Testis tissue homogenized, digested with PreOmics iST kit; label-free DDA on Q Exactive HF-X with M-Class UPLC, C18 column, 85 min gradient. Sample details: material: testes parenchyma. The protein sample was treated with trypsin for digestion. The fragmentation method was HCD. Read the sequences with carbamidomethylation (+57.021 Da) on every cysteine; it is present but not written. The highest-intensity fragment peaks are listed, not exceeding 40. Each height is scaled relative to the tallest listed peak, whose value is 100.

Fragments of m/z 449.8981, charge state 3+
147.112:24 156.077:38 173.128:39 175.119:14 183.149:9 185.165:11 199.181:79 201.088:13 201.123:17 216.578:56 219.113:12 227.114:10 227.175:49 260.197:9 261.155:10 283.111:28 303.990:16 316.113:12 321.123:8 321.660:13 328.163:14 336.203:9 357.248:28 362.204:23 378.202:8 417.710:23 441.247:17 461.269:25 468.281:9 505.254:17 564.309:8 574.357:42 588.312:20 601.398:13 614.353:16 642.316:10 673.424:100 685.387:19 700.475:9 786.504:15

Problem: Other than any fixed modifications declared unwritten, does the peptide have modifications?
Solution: No modifications to list.

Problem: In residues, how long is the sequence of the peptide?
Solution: A total of 12 residues.

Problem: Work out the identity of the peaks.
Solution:
y1 +K	147.112
y2 +I	260.197
y3 +P	357.248
y5 +EQ	614.353
y6 +A	685.387
b2 +SL	201.123
y4-NH3	468.281
a2	173.128

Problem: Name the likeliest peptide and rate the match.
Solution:
* SLAEDFAEQPIK [firm]